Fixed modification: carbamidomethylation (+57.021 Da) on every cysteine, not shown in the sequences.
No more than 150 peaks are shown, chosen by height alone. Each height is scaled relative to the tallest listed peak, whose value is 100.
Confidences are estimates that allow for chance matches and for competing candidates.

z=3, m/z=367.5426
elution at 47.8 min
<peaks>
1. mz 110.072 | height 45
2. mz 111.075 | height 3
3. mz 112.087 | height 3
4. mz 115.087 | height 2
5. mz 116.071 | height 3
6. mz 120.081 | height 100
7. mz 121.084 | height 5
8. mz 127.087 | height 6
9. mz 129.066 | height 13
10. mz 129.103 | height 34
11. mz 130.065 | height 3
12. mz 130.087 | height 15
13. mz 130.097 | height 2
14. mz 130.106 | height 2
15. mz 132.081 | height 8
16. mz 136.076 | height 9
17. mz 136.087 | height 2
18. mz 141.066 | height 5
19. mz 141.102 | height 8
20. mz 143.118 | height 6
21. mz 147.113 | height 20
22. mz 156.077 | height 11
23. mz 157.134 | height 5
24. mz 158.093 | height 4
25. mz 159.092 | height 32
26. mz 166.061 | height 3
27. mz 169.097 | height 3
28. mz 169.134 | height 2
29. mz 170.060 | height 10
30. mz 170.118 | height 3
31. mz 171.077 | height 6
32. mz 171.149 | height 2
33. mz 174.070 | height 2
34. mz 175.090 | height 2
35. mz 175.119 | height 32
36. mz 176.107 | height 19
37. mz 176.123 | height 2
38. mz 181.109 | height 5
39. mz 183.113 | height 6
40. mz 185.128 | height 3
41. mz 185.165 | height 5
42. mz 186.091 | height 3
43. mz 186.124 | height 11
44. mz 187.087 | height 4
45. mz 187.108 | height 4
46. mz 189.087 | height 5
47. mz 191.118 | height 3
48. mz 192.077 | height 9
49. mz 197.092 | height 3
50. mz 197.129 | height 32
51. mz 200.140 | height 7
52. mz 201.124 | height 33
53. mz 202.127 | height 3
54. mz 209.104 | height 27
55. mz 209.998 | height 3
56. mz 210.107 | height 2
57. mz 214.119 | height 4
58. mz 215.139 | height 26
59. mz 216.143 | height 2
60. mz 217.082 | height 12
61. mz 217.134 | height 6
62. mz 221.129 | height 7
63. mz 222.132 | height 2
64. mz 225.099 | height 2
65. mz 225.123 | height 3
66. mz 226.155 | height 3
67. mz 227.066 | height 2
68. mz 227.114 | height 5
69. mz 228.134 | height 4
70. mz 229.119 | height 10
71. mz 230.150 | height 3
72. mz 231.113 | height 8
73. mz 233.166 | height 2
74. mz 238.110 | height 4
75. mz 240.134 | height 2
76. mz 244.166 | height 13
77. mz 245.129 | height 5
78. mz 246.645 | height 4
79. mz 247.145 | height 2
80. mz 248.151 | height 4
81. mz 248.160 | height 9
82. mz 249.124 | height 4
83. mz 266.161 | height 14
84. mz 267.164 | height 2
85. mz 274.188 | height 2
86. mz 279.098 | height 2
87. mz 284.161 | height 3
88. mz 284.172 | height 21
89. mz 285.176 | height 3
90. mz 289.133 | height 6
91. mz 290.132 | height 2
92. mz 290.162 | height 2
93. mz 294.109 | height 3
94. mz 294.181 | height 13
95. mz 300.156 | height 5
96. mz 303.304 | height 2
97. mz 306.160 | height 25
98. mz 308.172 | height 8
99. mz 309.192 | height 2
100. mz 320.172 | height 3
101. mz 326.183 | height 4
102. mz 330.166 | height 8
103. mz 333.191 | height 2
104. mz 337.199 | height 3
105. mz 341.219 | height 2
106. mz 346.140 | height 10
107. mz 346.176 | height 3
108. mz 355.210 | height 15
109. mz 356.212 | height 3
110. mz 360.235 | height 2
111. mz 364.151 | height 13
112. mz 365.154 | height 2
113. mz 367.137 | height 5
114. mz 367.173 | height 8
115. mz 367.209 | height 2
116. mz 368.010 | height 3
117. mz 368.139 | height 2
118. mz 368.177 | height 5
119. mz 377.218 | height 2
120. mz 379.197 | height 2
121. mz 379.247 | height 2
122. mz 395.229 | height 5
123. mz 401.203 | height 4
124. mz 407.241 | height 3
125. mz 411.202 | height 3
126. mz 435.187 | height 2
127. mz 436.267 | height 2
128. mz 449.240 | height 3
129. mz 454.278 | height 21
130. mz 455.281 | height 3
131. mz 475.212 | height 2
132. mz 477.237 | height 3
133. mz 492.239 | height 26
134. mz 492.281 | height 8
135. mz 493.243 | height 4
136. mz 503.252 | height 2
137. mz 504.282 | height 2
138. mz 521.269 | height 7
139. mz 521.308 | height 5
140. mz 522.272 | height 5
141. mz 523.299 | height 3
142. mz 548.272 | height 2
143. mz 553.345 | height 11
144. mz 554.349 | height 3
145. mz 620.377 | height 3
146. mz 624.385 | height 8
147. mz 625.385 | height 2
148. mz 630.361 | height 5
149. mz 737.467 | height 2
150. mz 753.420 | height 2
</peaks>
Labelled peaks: 147.113 y1, 284.172 y2, 355.210 y3, 454.278 y4, 553.345 y5, 624.385 y6, 737.467 y7, 249.124 b2, 364.151 b3, 477.237 b4, 548.272 b5, 129.103 y1-H2O, 130.087 y1-NH3, 266.161 y2-H2O, 337.199 y3-H2O, 436.267 y4-H2O, 231.113 b2-H2O, 346.140 b3-H2O, 221.129 a2, 449.240 a4, 300.156 int. DLA, 308.172 int. VAH, 330.166 int. TDL, 341.219 int. AVVA, 401.203 int. TDLA, 407.241 int. VVAH, 110.072 imm H, 120.081 imm F, 111.075 imm H M+1, 121.084 imm F M+1, 222.132 a2 M+1, 267.164 y2-H2O M+1, 285.176 y2 M+1, 356.212 y3 M+1, 365.154 b3 M+1, 455.281 y4 M+1, 554.349 y5 M+1, 625.385 y6 M+1
Top hit: FTDLAVVAHK
Estimated confidence: 99%
Also possible: none
Modifications: none; Molecular formula: C51H81N13O14; Theoretical neutral mass: 1099.6026 Da; Intensity explained: 38%; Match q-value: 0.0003; Organism: Mus musculus

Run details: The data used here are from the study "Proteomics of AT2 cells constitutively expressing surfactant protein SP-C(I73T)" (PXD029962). The sample under study is from Mus musculus. Conditions of this sample: strain: C57BL/6J; material: isolated lung alveolar type 2 cells; genotype: wild type (WT/CreERT). Enzyme: trypsin. Setup: Q Exactive HF, HCD.